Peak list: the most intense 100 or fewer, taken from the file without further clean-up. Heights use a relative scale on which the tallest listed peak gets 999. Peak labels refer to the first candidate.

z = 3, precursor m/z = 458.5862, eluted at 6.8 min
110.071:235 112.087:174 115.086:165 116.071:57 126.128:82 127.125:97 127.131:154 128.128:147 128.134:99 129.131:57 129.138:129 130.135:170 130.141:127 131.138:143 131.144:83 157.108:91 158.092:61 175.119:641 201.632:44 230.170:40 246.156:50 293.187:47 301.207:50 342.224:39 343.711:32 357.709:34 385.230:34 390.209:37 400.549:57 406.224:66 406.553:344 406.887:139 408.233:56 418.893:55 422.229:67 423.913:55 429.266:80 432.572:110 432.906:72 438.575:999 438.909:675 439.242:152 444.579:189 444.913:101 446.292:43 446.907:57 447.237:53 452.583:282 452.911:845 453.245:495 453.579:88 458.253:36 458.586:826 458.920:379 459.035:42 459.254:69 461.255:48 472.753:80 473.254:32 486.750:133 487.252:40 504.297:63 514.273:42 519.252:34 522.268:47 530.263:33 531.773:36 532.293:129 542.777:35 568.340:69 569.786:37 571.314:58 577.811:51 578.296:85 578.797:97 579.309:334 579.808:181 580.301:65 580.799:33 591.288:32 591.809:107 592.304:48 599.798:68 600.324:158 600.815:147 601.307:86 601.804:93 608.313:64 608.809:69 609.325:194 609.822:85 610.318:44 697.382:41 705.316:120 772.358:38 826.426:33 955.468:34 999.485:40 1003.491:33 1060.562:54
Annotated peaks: y1+ +R (175.119) | y3++ +AR (201.632) | b1+ +(+229.16)-A (301.207) | b2+ +Q (429.266) | b3++ +R (293.187) | b4++ +E (357.709) | b5++ +E (422.229) | b6++ +E (486.750) | b7++ +A (522.268) | b8++ +R (600.324) | y1-H2O+ (157.108) | y1-NH3+ (158.092) | y3-NH3+ (385.230) | y4-NH3+ (514.273) | y6-NH3+ (772.358) | b3-NH3+ (568.340) | b4-NH3+ (697.382) | b5-NH3+ (826.426) | b6-NH3+ (955.468) | b8-NH3++ (591.809) | parent-H2O+++ (452.583) | parent-NH3+++ (452.911) | parent+++ (458.586) | imm. R-NH3 (112.087) | tag ion (230.170) | reporter ion (126.128) | reporter ion (127.125) | reporter ion (127.131) | reporter ion (128.128) | reporter ion (128.134) | reporter ion (129.131) | reporter ion (129.138) | reporter ion (130.135) | reporter ion (130.141) | reporter ion (131.138) | reporter ion (131.144) | parent-NH3+++ iso1 (453.245) | parent-NH3+++ iso2 (453.579) | parent+++ iso1 (458.920) | parent+++ iso2 (459.254) | b6++ iso1 (487.252)
Putative IDs:
1. (+229.16)-AQREEEARR (99%)
Monoisotopic mass: 1372.7374 Da
Matched intensity: 49%
Protein: Hsc70-interacting protein (St13, Q99L47)
Protein positions: 263-271
Organism: Mus musculus

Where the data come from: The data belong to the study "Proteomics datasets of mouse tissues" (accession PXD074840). The sample derives from Mus musculus. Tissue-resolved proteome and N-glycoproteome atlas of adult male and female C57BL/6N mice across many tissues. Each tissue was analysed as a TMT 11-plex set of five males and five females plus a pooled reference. Sample conditions: strain: C57BL/6N; sex: male and female mixed in TMT set. Cleaved with trypsin. Acquisition: HCD on Orbitrap Exploris 240.